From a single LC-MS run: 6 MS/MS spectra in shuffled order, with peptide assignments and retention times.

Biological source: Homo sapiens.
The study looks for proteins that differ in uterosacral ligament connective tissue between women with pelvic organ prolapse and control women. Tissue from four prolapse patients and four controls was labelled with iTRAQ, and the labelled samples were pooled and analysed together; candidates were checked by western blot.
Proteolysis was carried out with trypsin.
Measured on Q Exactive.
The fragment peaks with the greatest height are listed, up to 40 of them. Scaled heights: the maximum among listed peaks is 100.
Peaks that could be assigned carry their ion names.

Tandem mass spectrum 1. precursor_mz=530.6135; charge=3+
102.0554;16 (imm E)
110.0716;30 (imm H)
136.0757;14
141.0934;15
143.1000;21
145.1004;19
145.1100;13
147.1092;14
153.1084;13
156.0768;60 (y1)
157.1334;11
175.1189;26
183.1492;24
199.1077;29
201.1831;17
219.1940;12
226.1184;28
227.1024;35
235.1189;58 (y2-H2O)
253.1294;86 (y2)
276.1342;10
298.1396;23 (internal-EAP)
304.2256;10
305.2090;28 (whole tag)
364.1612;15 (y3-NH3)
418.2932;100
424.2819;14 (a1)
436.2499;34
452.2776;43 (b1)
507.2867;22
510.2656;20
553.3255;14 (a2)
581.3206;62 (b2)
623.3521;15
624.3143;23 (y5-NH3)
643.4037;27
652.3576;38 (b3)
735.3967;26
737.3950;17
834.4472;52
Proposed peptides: {"[iTRAQ8plex]-FEAPEALFQPH": "99%"}
RT: 62.1 min

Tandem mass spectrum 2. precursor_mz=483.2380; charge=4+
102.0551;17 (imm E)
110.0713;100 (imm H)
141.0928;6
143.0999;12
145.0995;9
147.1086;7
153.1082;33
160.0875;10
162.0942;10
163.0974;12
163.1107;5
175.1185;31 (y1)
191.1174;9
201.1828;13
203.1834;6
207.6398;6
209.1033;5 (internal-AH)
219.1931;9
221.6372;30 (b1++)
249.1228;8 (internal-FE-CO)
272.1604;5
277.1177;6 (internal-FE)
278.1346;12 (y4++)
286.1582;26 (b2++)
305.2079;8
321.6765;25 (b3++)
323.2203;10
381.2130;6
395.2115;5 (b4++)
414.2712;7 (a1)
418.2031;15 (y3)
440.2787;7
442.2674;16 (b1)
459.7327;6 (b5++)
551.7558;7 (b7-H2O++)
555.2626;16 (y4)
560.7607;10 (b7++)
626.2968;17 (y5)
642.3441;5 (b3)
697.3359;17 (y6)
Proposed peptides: {"[iTRAQ8plex]-HEAFESDLAAHQDR": "99%"}
RT: 30.8 min

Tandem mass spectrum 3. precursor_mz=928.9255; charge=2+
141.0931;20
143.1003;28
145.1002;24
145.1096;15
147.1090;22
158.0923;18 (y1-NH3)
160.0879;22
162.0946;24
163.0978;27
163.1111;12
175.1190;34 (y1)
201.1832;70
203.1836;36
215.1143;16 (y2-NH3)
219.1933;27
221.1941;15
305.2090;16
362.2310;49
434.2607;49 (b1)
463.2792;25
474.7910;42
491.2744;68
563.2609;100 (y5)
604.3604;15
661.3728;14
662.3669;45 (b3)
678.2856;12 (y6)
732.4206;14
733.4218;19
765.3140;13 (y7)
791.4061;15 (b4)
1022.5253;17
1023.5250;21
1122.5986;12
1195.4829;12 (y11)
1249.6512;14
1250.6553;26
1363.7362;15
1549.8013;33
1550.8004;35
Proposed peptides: {"[iTRAQ8plex]-ELDEATESN[Deamidated]EAMGR": "99%"}
RT: 33.6 min

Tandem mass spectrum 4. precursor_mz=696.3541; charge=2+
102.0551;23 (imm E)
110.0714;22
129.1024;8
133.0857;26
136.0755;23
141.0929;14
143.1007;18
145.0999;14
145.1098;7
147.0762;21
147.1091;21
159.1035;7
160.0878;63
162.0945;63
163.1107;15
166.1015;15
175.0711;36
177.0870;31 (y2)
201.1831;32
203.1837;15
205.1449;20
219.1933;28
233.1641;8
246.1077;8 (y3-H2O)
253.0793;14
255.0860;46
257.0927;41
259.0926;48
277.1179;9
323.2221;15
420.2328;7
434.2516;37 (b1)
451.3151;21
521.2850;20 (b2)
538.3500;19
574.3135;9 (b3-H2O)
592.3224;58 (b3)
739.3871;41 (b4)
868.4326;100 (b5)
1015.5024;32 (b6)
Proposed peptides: {"[iTRAQ8plex]-ESAFEFLSSA": "99%"}
RT: 87.3 min

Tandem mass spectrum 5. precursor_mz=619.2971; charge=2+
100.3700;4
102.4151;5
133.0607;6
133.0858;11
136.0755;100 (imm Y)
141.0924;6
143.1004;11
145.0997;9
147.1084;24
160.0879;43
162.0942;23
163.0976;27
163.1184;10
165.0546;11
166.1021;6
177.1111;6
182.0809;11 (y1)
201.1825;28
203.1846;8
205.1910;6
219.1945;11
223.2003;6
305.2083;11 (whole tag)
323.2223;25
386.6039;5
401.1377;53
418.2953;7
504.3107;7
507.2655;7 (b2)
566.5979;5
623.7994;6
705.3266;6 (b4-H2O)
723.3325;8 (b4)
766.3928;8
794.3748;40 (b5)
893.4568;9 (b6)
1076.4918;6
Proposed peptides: {"[iTRAQ8plex]-SDDTAVYY": "98%"}
RT: 47.7 min

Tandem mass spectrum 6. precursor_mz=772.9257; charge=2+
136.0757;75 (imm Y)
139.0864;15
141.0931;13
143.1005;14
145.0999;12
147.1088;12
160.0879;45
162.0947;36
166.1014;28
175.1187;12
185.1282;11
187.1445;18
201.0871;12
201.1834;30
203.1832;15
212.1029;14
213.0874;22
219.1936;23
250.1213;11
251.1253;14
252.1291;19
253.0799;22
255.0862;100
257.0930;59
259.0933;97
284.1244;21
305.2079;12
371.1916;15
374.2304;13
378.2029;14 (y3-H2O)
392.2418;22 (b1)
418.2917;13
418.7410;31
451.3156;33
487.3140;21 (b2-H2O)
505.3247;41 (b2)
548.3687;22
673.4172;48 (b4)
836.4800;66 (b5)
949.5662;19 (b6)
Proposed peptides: {"[iTRAQ8plex]-SIPAYLAETLY": "99%"}
RT: 101.5 min